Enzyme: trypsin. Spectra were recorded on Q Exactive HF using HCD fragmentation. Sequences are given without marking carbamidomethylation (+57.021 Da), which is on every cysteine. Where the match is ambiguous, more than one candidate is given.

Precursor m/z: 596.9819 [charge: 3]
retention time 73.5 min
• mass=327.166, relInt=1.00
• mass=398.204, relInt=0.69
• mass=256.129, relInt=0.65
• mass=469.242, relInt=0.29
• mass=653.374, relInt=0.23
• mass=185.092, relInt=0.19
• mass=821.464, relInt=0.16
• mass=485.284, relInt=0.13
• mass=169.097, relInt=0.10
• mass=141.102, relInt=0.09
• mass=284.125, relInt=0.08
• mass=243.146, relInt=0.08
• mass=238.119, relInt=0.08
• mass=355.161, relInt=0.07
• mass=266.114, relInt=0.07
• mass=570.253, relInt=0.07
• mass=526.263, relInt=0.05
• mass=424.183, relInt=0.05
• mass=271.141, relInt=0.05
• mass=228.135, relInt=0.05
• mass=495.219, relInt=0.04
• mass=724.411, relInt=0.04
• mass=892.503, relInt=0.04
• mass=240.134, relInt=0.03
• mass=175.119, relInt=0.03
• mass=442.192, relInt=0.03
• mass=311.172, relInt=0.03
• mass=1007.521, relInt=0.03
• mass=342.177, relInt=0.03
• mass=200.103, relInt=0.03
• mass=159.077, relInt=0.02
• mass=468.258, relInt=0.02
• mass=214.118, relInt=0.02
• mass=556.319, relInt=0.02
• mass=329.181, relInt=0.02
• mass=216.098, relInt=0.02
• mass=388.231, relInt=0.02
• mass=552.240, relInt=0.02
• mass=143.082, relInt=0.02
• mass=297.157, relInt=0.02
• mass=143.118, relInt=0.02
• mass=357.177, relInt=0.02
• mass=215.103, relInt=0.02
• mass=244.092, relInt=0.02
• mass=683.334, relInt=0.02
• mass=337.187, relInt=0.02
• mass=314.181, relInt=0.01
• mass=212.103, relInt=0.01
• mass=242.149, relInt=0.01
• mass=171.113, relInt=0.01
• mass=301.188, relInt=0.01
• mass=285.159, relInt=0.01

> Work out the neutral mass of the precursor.
It comes to 1787.924 Da, via (m/z − 1.00728) × 3.

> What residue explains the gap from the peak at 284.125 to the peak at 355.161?
The match is alanine (A): gap 71.036, residue mass 71.037.

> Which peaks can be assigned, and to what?
327.166  a4
256.129  a3
653.374  y7
185.092  a2
821.464  y9
485.284  y5
169.097  AP internal
141.102  AP-28 internal
284.125  b3
243.146  y5(2+)
355.161  b4
266.114  b3-18
570.253  b7
424.183  b5-18
495.219  b6-18
724.411  y8
892.503  y10
240.134  APA internal
175.119  y1
442.192  b5
311.172  APAA internal
1007.521  y11
159.077  AS internal
468.258  y5-17
214.118  AAA internal
556.319  y6
329.181  SAGL internal
216.098  SAG internal
388.231  y4
552.240  b7-18
143.082  AA internal
143.118  GL-28 internal
215.103  VD internal
683.334  b8
337.187  APAP internal
242.149  AGL internal
171.113  GL internal

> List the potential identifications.
[Gln->pyro-Glu]-QTAASAGLVDAPAPAPAAAR
Confidence: secure, 99%

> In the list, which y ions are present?
y1, y4, y5, y6, y7, y8, y9, y10 and y11.

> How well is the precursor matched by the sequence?
Computed m/z 596.9795, giving +4.1 ppm error.